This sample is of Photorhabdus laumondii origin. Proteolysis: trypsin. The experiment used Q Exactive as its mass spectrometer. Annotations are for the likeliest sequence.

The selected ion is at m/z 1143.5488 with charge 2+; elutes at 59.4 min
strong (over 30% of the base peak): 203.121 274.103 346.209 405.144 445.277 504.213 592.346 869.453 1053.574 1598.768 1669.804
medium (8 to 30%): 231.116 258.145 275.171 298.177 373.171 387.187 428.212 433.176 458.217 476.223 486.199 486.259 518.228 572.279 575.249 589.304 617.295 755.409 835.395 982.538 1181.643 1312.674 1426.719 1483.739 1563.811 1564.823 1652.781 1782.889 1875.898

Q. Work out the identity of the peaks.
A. y2 +QK 275.171, y3 +A 346.209, y4 +V 445.277, y5 +F 592.346, y6 +Y 755.409, y7 +N 869.453, y8 +I 982.538, y9 +A 1053.574, y10 +Q 1181.643, y11 +M 1312.674, y12 +N 1426.719, y13 +G 1483.739, y14 +D 1598.768, y15 +A 1669.804, y16 +I 1782.889, b2 +MV 231.116, b4 +SD 433.176, b5 +A 504.213, b6 +I 617.295, y2-NH3 258.145, y15-NH3 1652.781, b5-H2O 486.199, a2 203.121, a5 476.223, a6 589.304, int SDA 274.103, int VSDA 373.171, int SDAI 387.187

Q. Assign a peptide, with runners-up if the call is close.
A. MVSDAIADGNMQAINYFVAQK
Confidence in the match: 99%